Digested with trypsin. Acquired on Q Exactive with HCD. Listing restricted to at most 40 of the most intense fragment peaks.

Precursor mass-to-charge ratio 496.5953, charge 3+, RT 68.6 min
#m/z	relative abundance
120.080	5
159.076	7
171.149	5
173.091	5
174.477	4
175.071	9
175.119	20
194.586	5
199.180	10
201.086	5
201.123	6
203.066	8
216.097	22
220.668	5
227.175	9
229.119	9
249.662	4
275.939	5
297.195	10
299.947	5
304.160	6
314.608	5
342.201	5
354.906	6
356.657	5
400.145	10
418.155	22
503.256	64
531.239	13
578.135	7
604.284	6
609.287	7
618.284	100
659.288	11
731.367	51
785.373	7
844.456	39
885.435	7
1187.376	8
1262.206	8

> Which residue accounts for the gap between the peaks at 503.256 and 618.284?
The match is aspartate (D): gap 115.028, residue mass 115.027.

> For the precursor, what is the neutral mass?
With 1.00728 as the proton mass, (m/z − 1.00728) × 3 = 1486.764 Da.

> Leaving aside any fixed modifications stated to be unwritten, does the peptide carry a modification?
No, there is none to report.

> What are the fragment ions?
ion	m/z
y1	175.119
y2	304.160
y4	503.256
y5	618.284
y6	731.367
y7	844.456
b2	203.066
b4	418.155
b5	531.239
b4-H2O	400.145
a2	175.071
LL-CO internal	199.180
ID-CO internal	201.123
SQ internal	216.097
LL internal	227.175
ID internal	229.119
IID internal	342.201

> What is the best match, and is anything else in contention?
DSSQLLIIDAQER
Assignment confidence: 99%

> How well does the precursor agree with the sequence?
The error is +0.9 ppm, given a calculated m/z of 496.5949.